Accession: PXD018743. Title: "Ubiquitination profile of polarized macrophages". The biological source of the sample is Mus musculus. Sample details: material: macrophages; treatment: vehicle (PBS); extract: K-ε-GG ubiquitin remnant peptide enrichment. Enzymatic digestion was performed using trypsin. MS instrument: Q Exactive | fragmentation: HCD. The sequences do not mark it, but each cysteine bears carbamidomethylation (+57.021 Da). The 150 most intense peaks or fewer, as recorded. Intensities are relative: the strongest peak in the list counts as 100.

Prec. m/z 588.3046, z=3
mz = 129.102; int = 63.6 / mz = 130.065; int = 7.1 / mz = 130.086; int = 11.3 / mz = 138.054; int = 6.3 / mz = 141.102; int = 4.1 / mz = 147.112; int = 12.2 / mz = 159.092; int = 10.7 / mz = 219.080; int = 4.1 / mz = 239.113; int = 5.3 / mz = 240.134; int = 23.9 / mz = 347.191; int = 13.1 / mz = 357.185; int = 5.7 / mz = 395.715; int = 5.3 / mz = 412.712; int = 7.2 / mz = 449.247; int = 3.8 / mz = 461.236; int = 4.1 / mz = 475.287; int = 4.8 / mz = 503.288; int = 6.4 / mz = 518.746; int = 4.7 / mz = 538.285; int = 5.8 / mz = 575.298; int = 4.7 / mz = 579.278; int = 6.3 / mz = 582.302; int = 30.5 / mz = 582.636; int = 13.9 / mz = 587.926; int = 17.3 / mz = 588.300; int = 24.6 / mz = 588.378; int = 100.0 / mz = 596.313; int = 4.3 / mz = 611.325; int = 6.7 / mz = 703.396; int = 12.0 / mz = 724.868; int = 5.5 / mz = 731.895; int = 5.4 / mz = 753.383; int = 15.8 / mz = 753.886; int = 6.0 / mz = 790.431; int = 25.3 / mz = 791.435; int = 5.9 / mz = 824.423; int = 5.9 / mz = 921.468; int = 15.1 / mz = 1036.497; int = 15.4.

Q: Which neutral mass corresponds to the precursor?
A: Subtract 1.00728 from the m/z and multiply the result by 3: 1761.892 Da.

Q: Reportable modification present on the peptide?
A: Yes: a diglycine remnant of ubiquitin on K5.

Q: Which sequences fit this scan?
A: EKGGK(gg)LDMSDLKAEK (prob. 0.99)

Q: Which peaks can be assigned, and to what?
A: 129.102 -> y1-H2O, 582.302 -> p-H2O(3+), 790.431 -> y7, 588.300 -> p(3+), 240.134 -> b2-H2O, 753.383 -> y13(2+), 1036.497 -> y9, 921.468 -> y8, 582.636 -> p-H2O(3+) isotope, 347.191 -> y3, 147.112 -> y1, 703.396 -> y6, 130.086 -> y1-NH3, 412.712 -> b7-H2O(2+), 753.886 -> y13(2+) isotope, 791.435 -> y7 isotope, 824.423 -> b7-H2O, 357.185 -> internal-GGK(gg), 724.868 -> y12(2+), 395.715 -> y7(2+), 475.287 -> y4, 575.298 -> y10(2+), 518.746 -> y9(2+), 596.313 -> b5-H2O, 461.236 -> y8(2+), 219.080 -> internal-MS

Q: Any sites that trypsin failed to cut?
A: 2 in total, after K2 and K12.

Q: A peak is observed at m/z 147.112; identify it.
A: m/z 147.112: y1, the last residue (K), charge 1+.

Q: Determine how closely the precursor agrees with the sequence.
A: Theoretical m/z 588.3050; mass error -0.6 ppm.

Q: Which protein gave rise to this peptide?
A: Stearoyl-CoA desaturase 2 (Scd2, P13011), residues 194 to 208 (shared; other genes: 2).